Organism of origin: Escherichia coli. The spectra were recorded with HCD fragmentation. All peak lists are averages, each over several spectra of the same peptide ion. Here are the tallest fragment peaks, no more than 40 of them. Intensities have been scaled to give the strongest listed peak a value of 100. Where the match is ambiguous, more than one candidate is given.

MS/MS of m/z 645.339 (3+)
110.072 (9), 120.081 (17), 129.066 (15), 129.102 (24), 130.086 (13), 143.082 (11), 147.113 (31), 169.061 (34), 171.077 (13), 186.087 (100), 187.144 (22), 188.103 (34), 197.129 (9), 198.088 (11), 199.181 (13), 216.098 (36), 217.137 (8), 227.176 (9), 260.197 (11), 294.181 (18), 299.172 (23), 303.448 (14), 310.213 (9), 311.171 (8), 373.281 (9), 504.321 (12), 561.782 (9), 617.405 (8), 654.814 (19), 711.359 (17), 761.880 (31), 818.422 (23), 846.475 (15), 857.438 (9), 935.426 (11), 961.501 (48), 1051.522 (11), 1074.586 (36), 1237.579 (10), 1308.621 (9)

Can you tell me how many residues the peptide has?
Peptide length = 18 residues.

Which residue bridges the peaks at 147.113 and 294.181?
Measured gap 147.068 versus residue mass 147.068: a match to phenylalanine (F).

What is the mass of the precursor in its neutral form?
1932.995 Da, where the mass equals 3 times (m/z − 1.00728).

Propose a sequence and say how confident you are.
GQILTLADAGHYDTALFK, 99%

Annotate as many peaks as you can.
110.072 H immonium | 120.081 F immonium | 129.066 int(AG) | 129.102 y1-H2O | 130.086 y1-NH3 | 147.113 y1 | 169.061 b2-NH3 | 186.087 b2 | 199.181 int(IL-CO) | 227.176 int(IL) | 294.181 y2 | 299.172 b3 | 561.782 y10++ | 654.814 y12++ | 711.359 y13++ | 761.880 y14++ | 818.422 y15++ | 857.438 y7 | 1051.522 y9 | 1237.579 y11 | 1308.621 y12

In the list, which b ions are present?
b2 and b3.

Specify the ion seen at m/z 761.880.
m/z 761.880 is assigned as y14++, that is, the last 14 residues (TLADAGHYDTALFK), charge 2+.

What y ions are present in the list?
y1, y2, y7, y9, y10, y11, y12, y13, y14 and y15.

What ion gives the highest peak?
Assignment for m/z 186.087: b2, i.e. the first 2 residues (GQ), charge 1+.